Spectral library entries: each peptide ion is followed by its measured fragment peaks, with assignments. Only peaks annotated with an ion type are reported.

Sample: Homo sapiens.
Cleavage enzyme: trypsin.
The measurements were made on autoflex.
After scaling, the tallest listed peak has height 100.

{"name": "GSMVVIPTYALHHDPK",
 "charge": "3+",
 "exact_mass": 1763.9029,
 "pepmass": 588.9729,
 "peaks": [[244.166,46.2,"y2"],[357.155,45.4,"b4-H2O"],[541.271,57.8,"y9^2"],[646.344,45.0,"y11^2"],[695.872,100.0,"y12^2"],[746.392,57.8,"y6"],[817.439,95.2,"y7"],[980.496,39.8,"y8"],[1178.583,76.7,"y10"]]}
Probability correct: 99%

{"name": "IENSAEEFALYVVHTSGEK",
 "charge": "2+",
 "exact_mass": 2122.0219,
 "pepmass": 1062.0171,
 "peaks": [[444.207,16.9,"b4"],[521.255,26.9,"y5"],[626.272,24.6,"b6-H2O"],[644.282,61.8,"b6"],[658.312,66.8,"y6"],[757.380,40.6,"y7"],[773.321,21.3,"b7"],[804.902,11.9,"y14^2"],[856.450,100.0,"y8"],[920.399,37.7,"b8"],[931.954,12.2,"y17-H2O^2"],[940.960,23.7,"y17^2"],[941.456,44.6,"y17^2 isotope"],[973.425,25.3,"b9-H2O"],[991.428,65.6,"b9"],[1019.515,86.6,"y9"],[1053.507,48.4,"precursor-NH3^2"],[1104.513,12.3,"b10"],[1105.516,14.6,"b10 isotope"],[1132.591,18.5,"y10"],[1203.630,47.2,"y11"],[1608.798,17.5,"y14"]]}
Probability correct: 99%

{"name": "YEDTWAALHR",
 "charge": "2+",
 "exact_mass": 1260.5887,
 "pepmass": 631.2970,
 "peaks": [[265.118,50.5,"a2"],[293.110,21.2,"b2"],[377.208,21.3,"y6^2"],[408.140,8.3,"b3"],[425.260,14.4,"y3"],[479.265,7.2,"y4-NH3"],[491.171,8.8,"b4-H2O"],[496.300,10.2,"y4"],[549.768,8.8,"y9^2"],[567.333,73.1,"y5"],[622.302,8.4,"precursor-H2O^2"],[622.788,18.3,"precursor-NH3^2"],[753.410,77.9,"y6"],[854.463,41.1,"y7"],[951.474,11.1,"y8-H2O"],[969.487,100.0,"y8"]]}
Probability correct: 99%